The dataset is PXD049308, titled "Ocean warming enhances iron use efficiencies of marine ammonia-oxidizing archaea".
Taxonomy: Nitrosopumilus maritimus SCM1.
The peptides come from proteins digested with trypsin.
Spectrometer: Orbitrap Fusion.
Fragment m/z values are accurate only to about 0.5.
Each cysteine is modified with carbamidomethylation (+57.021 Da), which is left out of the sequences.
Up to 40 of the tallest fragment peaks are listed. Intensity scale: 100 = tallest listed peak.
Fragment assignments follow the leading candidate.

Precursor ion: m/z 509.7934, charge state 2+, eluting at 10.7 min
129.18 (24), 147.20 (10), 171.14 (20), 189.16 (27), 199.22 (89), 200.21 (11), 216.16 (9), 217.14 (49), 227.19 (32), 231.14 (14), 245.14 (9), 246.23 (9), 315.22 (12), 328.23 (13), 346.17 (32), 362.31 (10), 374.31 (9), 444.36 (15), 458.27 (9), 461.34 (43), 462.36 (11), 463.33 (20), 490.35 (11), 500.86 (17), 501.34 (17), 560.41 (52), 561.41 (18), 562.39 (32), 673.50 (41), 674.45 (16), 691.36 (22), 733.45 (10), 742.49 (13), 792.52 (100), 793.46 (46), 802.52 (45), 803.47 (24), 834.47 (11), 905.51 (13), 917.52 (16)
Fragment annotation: 129.18 y1-H2O+ | 147.20 y1+ | 199.22 a2+ | 227.19 b2+ | 231.14 y2-NH3+ | 328.23 b3+ | 346.17 y6++ | 362.31 y3+ | 463.33 y4+ | 500.86 precursor-H2O++ | 562.39 y5+ | 691.36 y6+ | 792.52 y7+ | 793.46 y7+ 13C | 905.51 y8+
Possible peptides:
1) LLTEVTNTK (almost certain, 99%)
Mass error: +1.6 ppm | Cleavages seen: 7 of 8 | Taxon: Nitrosopumilus maritimus | Residues whose order the peaks leave open: N7-T8